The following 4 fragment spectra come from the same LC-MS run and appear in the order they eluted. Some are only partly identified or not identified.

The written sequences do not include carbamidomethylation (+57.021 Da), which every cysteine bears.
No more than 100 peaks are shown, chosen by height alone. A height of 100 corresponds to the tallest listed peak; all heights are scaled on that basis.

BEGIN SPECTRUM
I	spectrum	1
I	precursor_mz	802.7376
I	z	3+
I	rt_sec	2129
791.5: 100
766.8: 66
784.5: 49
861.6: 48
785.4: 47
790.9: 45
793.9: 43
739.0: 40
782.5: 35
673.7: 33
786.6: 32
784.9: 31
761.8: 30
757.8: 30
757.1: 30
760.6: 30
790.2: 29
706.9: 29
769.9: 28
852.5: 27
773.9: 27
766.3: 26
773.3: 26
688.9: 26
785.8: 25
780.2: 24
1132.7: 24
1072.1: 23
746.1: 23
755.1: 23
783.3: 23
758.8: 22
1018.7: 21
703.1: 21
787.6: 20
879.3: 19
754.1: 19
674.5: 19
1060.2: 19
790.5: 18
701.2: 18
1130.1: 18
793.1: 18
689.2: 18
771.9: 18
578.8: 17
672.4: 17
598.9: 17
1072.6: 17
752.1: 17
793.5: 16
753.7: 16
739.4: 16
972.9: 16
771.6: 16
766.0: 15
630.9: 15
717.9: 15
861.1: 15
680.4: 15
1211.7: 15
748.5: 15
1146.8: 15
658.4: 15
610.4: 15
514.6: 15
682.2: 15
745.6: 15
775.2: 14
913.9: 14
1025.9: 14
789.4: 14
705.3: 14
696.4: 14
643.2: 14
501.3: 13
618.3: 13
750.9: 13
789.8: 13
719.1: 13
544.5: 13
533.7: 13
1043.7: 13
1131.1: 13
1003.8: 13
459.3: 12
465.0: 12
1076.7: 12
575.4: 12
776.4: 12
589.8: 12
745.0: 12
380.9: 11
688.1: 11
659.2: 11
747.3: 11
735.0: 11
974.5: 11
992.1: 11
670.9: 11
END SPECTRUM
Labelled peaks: -
Match: no peptide assigned

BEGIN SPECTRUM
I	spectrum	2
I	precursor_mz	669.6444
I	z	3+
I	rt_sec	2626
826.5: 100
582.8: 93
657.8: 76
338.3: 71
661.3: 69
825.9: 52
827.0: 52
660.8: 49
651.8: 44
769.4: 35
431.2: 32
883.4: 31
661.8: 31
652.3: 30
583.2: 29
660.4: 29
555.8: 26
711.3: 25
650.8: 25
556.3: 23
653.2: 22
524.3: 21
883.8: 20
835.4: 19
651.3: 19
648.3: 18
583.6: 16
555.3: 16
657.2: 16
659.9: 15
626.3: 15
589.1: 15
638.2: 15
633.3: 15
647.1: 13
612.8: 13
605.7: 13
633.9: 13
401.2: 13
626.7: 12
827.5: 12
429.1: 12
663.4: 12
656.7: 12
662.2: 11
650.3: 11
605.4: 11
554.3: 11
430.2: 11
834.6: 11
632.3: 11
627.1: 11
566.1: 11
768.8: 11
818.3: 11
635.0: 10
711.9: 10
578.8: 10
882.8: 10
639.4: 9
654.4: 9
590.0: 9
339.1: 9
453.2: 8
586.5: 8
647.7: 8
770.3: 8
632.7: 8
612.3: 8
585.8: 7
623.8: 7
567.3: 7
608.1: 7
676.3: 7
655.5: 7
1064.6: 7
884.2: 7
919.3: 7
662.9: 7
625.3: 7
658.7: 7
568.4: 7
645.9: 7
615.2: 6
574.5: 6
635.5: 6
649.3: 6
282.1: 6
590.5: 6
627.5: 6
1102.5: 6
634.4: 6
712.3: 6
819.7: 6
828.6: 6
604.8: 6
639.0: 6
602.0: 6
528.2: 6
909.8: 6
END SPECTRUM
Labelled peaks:
- 338.3: y2
- 453.2: y3
- 524.3: y8^2+
- 554.3: y4
- 632.3: y10^2+
- 663.4: precursor-H2O^3+
- 711.3: y12^2+
- 826.5: y14^2+
- 882.8: y15^2+
Match: QLLDDASTDIDQHTDYR selected as M+1 - 98%
Modifications: none; Share of listed intensity explained: 15%; Order not shown by the fragments: Q1-L2, A6-S7, T8-D9, I10-H13, Y16-R17

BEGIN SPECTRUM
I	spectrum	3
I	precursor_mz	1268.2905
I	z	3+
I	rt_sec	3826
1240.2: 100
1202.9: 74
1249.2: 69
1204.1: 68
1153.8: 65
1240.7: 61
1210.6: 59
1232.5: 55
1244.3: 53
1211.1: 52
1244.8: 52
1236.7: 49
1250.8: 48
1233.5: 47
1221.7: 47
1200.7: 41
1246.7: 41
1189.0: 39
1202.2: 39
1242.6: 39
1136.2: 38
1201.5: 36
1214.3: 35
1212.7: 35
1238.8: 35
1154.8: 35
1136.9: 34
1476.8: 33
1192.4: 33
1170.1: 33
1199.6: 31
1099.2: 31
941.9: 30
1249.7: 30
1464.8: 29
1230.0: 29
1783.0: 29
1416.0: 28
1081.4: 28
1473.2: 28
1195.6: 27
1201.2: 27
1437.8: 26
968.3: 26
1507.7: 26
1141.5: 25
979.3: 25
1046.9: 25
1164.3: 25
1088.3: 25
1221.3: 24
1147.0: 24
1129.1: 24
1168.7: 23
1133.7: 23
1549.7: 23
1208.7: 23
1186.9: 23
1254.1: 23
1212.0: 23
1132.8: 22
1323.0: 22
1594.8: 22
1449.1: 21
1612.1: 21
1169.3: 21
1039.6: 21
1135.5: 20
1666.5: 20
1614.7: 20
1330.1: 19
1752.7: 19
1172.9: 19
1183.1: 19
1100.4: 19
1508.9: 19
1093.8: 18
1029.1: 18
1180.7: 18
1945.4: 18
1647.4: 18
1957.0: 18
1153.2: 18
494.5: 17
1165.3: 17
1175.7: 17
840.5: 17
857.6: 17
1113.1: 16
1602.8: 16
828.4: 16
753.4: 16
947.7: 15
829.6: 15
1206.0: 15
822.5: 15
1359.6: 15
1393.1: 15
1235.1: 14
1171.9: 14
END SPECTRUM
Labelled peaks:
- 753.4: y7
- 822.5: y8-H2O
- 840.5: y8
- 968.3: y9
- 1081.4: y10
- 1141.5: y22^2+
- 1170.1: y23^2+
- 1221.7: b13
- 1235.1: y24^2+ or y37^3+
- 1240.7: b26^2+
- 1507.7: y14
- 1508.9: y14 iso1
- 1594.8: y15
- 1602.8: b17-NH3
- 1752.7: y17
Match: VSGKTEDSGTSATLEGVQQSSGTSGQQLLQSLFSGSSR selected as M+1 - 90%
Modifications: none; Share of listed intensity explained: 13%; Order not shown by the fragments: V1-T13, L14-E15, V17-S21, G22-T23, G25-Q26, Q27-L28, L32-R38

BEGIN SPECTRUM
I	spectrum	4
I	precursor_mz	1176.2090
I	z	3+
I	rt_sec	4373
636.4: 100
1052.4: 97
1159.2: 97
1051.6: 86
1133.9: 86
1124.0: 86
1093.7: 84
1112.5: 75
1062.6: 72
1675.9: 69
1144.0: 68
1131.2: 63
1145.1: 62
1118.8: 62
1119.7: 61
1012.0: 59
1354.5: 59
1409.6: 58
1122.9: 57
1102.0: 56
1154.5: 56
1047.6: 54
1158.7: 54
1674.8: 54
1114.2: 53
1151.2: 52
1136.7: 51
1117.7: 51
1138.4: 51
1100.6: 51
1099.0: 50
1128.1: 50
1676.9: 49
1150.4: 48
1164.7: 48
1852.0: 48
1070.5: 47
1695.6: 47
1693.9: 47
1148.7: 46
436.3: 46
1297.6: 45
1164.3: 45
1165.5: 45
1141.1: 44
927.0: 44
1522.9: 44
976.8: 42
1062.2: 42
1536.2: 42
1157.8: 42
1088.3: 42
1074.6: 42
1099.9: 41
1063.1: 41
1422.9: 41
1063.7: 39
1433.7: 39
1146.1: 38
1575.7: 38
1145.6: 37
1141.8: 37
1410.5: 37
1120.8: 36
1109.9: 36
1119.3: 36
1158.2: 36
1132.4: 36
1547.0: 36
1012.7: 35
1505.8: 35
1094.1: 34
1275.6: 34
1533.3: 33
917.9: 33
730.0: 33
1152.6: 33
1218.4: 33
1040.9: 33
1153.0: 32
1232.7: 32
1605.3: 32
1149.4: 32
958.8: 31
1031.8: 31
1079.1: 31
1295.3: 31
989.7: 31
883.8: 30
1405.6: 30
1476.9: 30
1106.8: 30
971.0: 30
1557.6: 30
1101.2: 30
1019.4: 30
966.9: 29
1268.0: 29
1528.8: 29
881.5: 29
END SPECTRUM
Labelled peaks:
- 436.3: y4
- 636.4: y6
- 881.5: b17^2+
- 883.8: y17^2+
- 927.0: y18^2+
- 976.8: y19^2+
- 1012.0: y20^2+
- 1047.6: y21^2+
- 1051.6: y10
- 1117.7: b22^2+
- 1148.7: b10
- 1154.5: y23^2+
- 1164.7: y11
- 1433.7: b13
- 1476.9: y29^2+
- 1522.9: y14
- 1557.6: b15-H2O
- 1575.7: b15
- 1674.8: b16
- 1675.9: b16 iso1
Match: MSKEVEDSELADVAAVSAGN(deam)NDEIGNMIAEAMSK - 35%; or MSKEVEDSELADVAAVSAGNN(deam)DEIGNMIAEAMSK - 20%; or MSKEVEDSELADVAAVSAGNNDEIGNMIAEAMSK selected as M+1 - 15%; or MSKEVEDSELADVAAVSAGNNDEIGN(deam)MIAEAMSK - 15%

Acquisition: The sample material stems from Arabidopsis thaliana. Experimental condition: strain: Col-0; material: seedlings; time: 12 days growth; extract: Strep-Tactin affinity purification of TST-AGO1 complexes. The digesting enzyme was trypsin. The spectra come from Orbitrap Fusion, and fragmentation was by CID. Fragment tolerance: 0.5 m/z.